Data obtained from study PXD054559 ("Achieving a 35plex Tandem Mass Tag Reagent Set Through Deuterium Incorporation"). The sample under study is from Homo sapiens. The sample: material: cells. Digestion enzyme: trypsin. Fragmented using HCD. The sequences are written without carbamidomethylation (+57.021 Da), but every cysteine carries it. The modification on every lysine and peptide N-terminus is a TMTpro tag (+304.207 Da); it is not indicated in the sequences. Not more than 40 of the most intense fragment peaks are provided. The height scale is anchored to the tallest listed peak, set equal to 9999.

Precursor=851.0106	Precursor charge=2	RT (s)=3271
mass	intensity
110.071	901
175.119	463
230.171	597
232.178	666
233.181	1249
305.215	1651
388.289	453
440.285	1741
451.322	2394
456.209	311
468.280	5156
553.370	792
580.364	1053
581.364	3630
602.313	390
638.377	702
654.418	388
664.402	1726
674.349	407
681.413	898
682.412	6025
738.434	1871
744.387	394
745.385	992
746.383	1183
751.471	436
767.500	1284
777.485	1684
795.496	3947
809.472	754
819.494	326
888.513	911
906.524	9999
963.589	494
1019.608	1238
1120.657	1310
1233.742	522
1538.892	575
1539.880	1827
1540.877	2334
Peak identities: y1 = 451.32, y2 = 580.36, y3 = 681.41, y4 = 738.43, y5 = 809.47, y6 = 906.52, y7 = 1019.61, y8 = 1120.66, y9 = 1233.74, b1 = 468.28, b2 = 581.36, b3 = 682.41, b4 = 795.50, b6 = 963.59, y6-H2O = 888.51, b3-H2O = 664.40, b4-H2O = 777.49, a1 = 440.29, a2 = 553.37, a3 = 654.42, a4 = 767.50, int(PAGTE) = 456.21, cleaved tag = 305.22
Interpretation: YITLPAGTEK - 99%
PTMs: only the fixed ones
Chemical formula: C66[13C]14H131N13[15N]4O22
Calculated mass: 1700.0006 Da
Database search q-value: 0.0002
Organism: Homo sapiens
Order not shown by the fragments: none